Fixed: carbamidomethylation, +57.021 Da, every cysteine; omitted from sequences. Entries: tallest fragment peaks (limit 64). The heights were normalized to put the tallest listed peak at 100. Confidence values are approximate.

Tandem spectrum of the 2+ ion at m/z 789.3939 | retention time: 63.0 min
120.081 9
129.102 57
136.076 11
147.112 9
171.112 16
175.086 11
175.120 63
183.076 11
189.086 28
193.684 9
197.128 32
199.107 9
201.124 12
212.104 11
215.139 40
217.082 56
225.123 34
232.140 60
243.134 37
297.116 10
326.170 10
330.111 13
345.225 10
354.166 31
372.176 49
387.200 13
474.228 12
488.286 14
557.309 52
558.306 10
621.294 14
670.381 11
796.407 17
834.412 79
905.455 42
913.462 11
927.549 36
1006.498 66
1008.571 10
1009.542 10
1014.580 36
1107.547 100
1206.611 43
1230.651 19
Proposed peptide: ELEVTTAGGVFSPDR
Match confidence: 99%
Modifications: none
Precursor error: -0.0 ppm
Bonds covered: 10 of 14
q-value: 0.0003
Measured neutral mass: 1576.773 Da
Fragment annotation: 175.120 -> y1+ +R, 387.200 -> y3+ +PD, 474.228 -> y4+ +S, 621.294 -> y5+ +F, 834.412 -> y8+ +GGV, 905.455 -> y9+ +A, 1006.498 -> y10+ +T, 1107.547 -> y11+ +T, 1206.611 -> y12+ +V, 243.134 -> b2+ +EL, 372.176 -> b3+ +E, 225.123 -> b2-H2O+, 354.166 -> b3-H2O+, 215.139 -> a2+, 201.124 -> int. VT, 120.081 -> imm F

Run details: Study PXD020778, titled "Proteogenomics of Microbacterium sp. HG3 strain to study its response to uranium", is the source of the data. The sample originates from Microbacterium sp. Sample conditions: strain: HG3. The digest was prepared with trypsin. Spectrometer: Q Exactive HF.